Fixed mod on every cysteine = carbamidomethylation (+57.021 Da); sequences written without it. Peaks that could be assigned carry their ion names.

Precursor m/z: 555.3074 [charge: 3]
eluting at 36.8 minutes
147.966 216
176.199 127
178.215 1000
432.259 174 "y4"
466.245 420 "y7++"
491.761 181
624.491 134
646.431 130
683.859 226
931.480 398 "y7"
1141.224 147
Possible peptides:
#1 IGKPHTVPCK[GG]VTGR (prob. 60%)
#2 none of these (prob. 40%)

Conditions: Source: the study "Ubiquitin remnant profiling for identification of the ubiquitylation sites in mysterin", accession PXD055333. Sample organism: Homo sapiens. The sample: strain: HEK293T; material: cells; genotype: mysterin RING finger and RZ finger mutant (H4014N/H4509A) overexpression; extract: K-ε-GG ubiquitin remnant peptide enrichment. The digest was prepared with trypsin. Setup: Orbitrap Fusion Lumos, HCD.